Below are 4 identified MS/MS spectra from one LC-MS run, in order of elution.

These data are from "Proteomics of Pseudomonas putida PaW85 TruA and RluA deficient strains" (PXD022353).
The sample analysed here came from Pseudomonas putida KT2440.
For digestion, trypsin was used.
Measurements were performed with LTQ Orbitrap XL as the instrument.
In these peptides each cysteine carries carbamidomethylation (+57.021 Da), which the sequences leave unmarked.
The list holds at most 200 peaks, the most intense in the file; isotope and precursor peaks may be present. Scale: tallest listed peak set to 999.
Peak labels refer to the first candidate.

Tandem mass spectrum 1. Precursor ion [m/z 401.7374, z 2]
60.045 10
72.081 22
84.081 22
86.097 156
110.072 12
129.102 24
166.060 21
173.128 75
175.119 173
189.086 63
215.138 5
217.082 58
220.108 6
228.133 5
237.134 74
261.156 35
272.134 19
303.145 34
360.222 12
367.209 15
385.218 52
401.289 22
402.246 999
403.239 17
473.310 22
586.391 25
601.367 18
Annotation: 86.097 -> immonium L/I; 189.086 -> a2+; 217.082 -> b2+; 261.156 -> y2+; 586.391 -> y5+; 129.102 -> y1-H2O+; 72.081 -> immonium V; 84.081 -> immonium K-NH3; 473.310 -> y4+; 360.222 -> y3+; 60.045 -> a1+
Assignment: SEILVNK
How sure: highly likely
Other contenders: none
Modifications: none; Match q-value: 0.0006; Protein match: Peptide methionine sulfoxide reductase MsrA (msrA, Q88QZ8); Order not shown by the fragments: S1-E2, N6-K7

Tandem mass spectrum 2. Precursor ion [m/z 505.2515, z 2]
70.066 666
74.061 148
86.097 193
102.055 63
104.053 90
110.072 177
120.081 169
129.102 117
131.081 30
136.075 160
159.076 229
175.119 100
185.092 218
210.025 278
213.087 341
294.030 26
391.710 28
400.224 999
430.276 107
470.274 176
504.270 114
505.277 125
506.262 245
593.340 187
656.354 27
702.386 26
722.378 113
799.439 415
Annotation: 159.076 -> b2+; 86.097 -> immonium L/I; 593.340 -> y5+; 136.075 -> immonium Y; 74.061 -> a1+; 722.378 -> y6+; 430.276 -> y4+; 175.119 -> y1+; 102.055 -> immonium E; 131.081 -> a2+
Assignment: TGEEYALAR
How sure: almost certain
Other contenders: none
Modifications: none; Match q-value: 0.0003; Protein match: Multifunctional CCA protein (cca, Q88QU2); Order not shown by the fragments: T1-G2, A6-A8

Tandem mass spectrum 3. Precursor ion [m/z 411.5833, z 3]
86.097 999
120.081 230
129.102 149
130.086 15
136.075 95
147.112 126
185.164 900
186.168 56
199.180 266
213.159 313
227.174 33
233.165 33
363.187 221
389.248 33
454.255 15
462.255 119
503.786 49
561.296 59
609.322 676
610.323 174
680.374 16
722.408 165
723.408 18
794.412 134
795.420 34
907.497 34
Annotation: 86.097 -> immonium L/I; 199.180 -> a2+; 129.102 -> y1-H2O+; 794.412 -> y7+; 147.112 -> y1+; 136.075 -> immonium Y; 503.786 -> y9++; 795.420 -> y7+ 13C; 907.497 -> y8+; 227.174 -> b2+; 389.248 -> y4+; 680.374 -> y6+; 130.086 -> y1-NH3+; 454.255 -> y8++
Assignment: LIVLNYQGGKK
How sure: almost certain
Other contenders: none
Modifications: none; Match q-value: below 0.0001; Protein match: Probable cytosol aminopeptidase (pepA, Q88P73); Order not shown by the fragments: Y6-Q7, G8-K10

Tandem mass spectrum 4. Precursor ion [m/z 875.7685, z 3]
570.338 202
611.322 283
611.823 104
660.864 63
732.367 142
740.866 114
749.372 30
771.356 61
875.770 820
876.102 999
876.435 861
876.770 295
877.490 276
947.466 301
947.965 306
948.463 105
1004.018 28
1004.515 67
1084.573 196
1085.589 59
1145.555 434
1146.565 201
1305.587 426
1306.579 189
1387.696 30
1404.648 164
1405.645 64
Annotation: 876.102 -> precursor+++ 13C; 876.435 -> precursor+++ 13C2; 875.770 -> precursor+++; 1145.555 -> y11+; 1305.587 -> y12+; 947.965 -> y18++ 13C; 947.466 -> y18++; 876.770 -> precursor+++ 13C3; 611.322 -> b13++; 570.338 -> y6+; 1146.565 -> y11+ 13C; 1084.573 -> b12+; 1404.648 -> y13+; 732.367 -> b8+; 740.866 -> b15++; 948.463 -> y18++ 13C2; 611.823 -> b13++ 13C; 1405.645 -> y13+ 13C; 660.864 -> b14++; 771.356 -> y14++; 1004.018 -> y19++
Assignment: MSGASGKIPAAIHVCPEAYDGGPLAR
How sure: highly likely
Other contenders: none
Modifications: only the fixed ones; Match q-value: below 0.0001; Protein match: Phosphogluconate dehydratase (edd, Q88P43); Order not shown by the fragments: M1-K7, P9-I12, P16-D20, G21-R26